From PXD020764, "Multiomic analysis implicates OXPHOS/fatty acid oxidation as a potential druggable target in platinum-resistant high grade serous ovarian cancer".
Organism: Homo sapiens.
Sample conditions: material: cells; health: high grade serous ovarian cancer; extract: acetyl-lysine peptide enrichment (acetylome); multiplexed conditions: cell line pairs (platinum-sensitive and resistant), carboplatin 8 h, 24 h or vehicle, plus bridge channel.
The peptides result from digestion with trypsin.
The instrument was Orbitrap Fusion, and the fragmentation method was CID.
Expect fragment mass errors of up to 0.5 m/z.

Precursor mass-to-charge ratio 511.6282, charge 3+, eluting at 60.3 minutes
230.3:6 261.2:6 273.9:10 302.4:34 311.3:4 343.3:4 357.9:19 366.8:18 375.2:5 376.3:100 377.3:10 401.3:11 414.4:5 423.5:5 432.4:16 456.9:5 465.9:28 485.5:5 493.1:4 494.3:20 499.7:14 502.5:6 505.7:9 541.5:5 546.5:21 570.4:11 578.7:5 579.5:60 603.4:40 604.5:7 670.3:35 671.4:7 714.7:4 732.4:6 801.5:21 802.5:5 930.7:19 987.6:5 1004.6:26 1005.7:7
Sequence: (tmt)-LPTEMEGK(ac)K(tmt) 0.99
PTMs: a TMT 6/10/11-plex tag on the N-terminus, acetylation on K8 and a TMT 6/10/11-plex tag on K9 | Matched intensity: 82% | Cleavages seen: 7 of 8 | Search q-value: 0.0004 | Source protein: Probable tRNA(His) guanylyltransferase (THG1L, Q9NWX6) | Protein's organism: Homo sapiens | Precursor neutral mass: 1531.863 Da | Order not shown by the fragments: P2-T3
Interpreted peaks:
mz,ion
273.9,y2++
302.4,y3++
343.3,b1
357.9,y4-H2O++
366.8,y4++
376.3,y1
377.3,y1 isotope
401.3,b5++
432.4,y5++
456.9,b6-H2O++
465.9,b6++
485.5,b7-H2O++
494.3,b7++
505.7,parent-H2O+++
541.5,b3
546.5,y2
570.4,b8-H2O++
579.5,b8++
603.4,y3
604.5,y3 isotope
670.3,b4
671.4,b4 isotope
732.4,y4
801.5,b5
802.5,b5 isotope
987.6,b7